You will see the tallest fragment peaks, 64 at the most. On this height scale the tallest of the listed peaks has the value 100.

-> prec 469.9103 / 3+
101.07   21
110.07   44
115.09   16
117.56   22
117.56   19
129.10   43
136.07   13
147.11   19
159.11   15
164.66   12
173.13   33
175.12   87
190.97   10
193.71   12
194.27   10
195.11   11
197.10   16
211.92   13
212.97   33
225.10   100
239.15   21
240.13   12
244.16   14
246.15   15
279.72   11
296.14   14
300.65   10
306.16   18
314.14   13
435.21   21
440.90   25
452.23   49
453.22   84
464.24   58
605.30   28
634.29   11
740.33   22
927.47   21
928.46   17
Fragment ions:
y1 +R 175.12
y2 +M 306.16
y5 +GIE 605.30
y8 +PPQ 927.47
y8^2+ 464.24
y11^3+ +HQK 440.90
b2 +SH 225.10
a2 197.10
Q immonium 101.07
H immonium 110.07
ID: SHQKPPQGIEMR
Estimated probability: 0.99
Elemental formula: C59H98N20O18S
Calculated monoisotopic mass: 1406.7089 Da
Precursor mass error: +0.1 ppm
Matched intensity: 41%
Bond coverage: 6 of 11
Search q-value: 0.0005
Neutral mass: 1406.709 Da

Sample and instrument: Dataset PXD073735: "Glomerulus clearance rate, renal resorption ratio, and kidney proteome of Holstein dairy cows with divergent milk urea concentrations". Sample origin: Bos taurus. Sample conditions: strain: German Holstein; material: kidney cortex and medulla; medium: total mixed ration, 15% crude protein. The proteins had been digested by trypsin. Acquisition instrument: Q Exactive HF.